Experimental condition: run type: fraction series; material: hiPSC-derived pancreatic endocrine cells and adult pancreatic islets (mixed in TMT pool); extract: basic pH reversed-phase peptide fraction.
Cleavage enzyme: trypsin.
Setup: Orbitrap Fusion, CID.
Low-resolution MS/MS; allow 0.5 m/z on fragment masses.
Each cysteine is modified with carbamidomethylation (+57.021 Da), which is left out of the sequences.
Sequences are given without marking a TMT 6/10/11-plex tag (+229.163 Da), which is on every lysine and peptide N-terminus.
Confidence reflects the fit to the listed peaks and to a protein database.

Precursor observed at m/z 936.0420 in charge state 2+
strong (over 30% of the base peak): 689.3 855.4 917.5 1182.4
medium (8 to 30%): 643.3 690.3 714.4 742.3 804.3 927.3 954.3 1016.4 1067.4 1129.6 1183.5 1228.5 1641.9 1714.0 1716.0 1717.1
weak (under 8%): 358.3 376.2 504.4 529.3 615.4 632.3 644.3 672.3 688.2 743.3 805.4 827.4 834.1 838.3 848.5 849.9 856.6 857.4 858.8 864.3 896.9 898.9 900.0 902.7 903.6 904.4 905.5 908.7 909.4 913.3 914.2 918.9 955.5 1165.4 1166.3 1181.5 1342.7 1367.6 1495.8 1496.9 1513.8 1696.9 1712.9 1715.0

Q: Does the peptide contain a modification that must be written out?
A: None.

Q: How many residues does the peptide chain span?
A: It contains 14 residues.

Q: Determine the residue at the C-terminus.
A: That is lysine (K).

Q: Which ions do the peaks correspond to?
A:
- 689.3: y4
- 1182.4: b10
- 855.4: b7
- 917.5: y6
- 1129.6: y8
- 954.3: b8
- 1016.4: y7
- 804.3: y5
- 742.3: b6
- 1067.4: b9
- 927.3: precursor-H2O 2+
- 1183.5: b10 isotope
- 643.3: b5
- 714.4: a6
- 690.3: y4 isotope
- 1228.5: y9
- 1513.8: y12
- 376.2: y1
- 504.4: y2
- 827.4: a7
- 529.3: b4
- 1367.6: b12
- 1342.7: y10
- 838.3: b7-NH3
- 805.4: y5 isotope
- 955.5: b8 isotope
- 644.3: b5 isotope
- 743.3: b6 isotope
- 632.3: y3

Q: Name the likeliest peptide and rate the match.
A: GAGNNVLVIDGQQK, 0.99

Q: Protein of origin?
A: Zinc finger MYM-type protein 2 (ZMYM2, Q9UBW7), residues 478 to 491.